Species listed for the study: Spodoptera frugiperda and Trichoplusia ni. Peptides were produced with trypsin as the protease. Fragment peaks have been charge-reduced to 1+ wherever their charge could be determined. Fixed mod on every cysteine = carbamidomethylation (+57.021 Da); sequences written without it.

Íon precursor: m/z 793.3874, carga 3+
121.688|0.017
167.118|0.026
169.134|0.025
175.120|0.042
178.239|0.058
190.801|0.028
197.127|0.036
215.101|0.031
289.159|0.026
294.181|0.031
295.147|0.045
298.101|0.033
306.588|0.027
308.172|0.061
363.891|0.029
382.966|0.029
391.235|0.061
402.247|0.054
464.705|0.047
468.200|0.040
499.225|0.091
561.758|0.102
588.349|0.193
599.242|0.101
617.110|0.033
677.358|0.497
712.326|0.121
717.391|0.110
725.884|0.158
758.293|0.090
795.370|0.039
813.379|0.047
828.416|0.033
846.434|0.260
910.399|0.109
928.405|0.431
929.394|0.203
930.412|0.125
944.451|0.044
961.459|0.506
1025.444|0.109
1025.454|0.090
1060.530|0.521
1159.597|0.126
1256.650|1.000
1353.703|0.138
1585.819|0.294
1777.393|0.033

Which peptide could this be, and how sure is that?
* VAHCMLTDPPPVVDEESVLNR | 99%

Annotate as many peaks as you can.
169.134 = internal PV-CO, 175.120 = y1, 197.127 = internal PV, 215.101 = internal VD, 289.159 = y2, 294.181 = internal PPV, 308.172 = b3, 391.235 = internal PPPV, 402.247 = y3, 464.705 = b8++, 468.200 = b4, 561.758 = b10++, 588.349 = y5, 599.242 = b5, 677.358 = y12++, 712.326 = b6, 717.391 = y6, 725.884 = y13++, 795.370 = b7-H2O, 813.379 = b7, 828.416 = y7-H2O, 846.434 = y7, 910.399 = b8-H2O, 928.405 = b8, 930.412 = b17-H2O++, 961.459 = y8, 1025.454 = b9, 1060.530 = y9, 1159.597 = y10, 1256.650 = y11, 1353.703 = y12

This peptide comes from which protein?
Ankyrin repeat and zinc finger domain-containing protein 1-like (LOC113501801, A0A7E5WDU0, Trichoplusia ni), residues 30 to 50.

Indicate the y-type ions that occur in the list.
y1, y2, y3, y5, y6, y7, y8, y9, y10, y11, y12 and y13.